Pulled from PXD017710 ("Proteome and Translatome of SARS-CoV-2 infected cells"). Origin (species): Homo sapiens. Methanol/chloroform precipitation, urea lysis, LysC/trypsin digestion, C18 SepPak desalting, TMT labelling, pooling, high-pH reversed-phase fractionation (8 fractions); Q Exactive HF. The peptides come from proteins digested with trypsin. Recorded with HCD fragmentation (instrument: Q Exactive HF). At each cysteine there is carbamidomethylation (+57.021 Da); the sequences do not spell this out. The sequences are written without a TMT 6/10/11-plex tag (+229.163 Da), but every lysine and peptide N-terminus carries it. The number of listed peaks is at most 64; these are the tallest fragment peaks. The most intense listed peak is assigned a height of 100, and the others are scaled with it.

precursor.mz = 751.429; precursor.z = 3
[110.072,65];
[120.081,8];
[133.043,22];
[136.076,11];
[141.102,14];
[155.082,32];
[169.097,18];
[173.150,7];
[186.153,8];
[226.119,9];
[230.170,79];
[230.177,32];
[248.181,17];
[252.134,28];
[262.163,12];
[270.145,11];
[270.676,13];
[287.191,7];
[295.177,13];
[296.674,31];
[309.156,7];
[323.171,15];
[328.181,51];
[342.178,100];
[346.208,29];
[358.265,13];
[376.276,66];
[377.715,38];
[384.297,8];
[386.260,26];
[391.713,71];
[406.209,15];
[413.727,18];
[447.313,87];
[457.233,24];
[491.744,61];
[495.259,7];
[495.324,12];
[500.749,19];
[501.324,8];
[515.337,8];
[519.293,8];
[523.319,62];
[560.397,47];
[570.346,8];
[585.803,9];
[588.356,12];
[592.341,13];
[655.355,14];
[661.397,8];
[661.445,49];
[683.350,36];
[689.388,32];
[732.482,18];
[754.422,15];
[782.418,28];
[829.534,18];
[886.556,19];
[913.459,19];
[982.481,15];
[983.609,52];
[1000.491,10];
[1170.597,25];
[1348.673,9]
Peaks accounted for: H immonium (110.072) | C(cam) immonium (133.043) | int PA-CO (141.102) | int PG (155.082) | int PA (169.097) | int GPA (226.119) | cleaved tag (230.170) | int PGP (252.134) | b3²⁺ (262.163) | int PAT (270.145) | b1 (287.191) | int PGPA (323.171) | b4²⁺ (342.178) | a2 (358.265) | y1 (376.276) | b2 (386.260) | b5²⁺ (391.713) | y2 (447.313) | b6²⁺ (457.233) | b7-H2O²⁺ (491.744) | a3 (495.324) | b7²⁺ (500.749) | b3 (523.319) | y3 (560.397) | b9²⁺ (585.803) | a4 (655.355) | y4 (661.445) | b4 (683.350) | y5 (732.482) | a5 (754.422) | b5 (782.418) | y6 (829.534) | y7 (886.556) | b6 (913.459) | b7-H2O (982.481) | y8 (983.609) | b7 (1000.491) | b9 (1170.597)
Putative peptide: GVHCVMSLGVPGPATLAK
Reliability: 0.99
Mods: only the fixed ones
Formula: C94[13C]8H172N24[15N]2O26S2
Matched intensity: 75%
Bond coverage: 16 of 17
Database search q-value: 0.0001
Source protein: FLYWCH family member 2 (FLYWCH2, Q96CP2)
Location: 61-78
Species: Homo sapiens
Neutral mass: 2251.265 Da
Residues the ladder does not order: L8-G9